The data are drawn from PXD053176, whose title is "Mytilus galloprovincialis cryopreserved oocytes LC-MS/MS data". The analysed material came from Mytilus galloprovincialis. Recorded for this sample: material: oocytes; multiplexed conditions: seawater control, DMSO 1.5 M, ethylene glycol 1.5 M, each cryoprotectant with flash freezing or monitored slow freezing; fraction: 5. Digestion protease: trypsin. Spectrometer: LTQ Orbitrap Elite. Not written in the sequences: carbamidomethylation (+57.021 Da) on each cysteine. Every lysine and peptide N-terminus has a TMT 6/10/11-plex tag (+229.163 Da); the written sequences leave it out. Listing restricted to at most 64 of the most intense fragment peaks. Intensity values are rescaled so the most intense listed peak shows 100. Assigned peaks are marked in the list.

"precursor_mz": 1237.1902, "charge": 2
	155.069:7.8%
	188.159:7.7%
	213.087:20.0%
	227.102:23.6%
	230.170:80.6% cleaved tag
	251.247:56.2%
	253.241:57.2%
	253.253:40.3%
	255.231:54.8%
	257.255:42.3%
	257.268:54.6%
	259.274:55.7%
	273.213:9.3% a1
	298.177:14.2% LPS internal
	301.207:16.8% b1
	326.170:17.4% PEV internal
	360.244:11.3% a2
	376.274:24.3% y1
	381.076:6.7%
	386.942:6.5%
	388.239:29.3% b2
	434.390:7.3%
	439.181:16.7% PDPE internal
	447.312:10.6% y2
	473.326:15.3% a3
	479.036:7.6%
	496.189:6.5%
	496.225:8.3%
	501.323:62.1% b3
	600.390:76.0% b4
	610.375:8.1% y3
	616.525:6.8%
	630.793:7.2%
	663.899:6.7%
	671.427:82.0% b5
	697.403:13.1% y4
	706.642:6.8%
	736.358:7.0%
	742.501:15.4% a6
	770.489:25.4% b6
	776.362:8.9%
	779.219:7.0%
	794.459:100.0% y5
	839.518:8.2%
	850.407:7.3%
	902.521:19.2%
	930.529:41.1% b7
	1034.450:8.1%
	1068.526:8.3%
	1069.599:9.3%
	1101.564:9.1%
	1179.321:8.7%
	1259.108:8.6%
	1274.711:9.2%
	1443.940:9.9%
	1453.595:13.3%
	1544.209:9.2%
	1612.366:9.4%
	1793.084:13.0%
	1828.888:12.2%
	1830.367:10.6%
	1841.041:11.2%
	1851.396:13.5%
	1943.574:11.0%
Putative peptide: ASLVAVCVPDPEVLPSYAK
Match confidence: confident, 99%
Chemical formula: C107[13C]8H187N23[15N]2O32S | Theoretical neutral mass: 2472.3704 Da | Matched intensity: 48% | Bond coverage: 12 of 18 | Neutral mass: 2472.366 Da | Residues the ladder does not order: V8-L14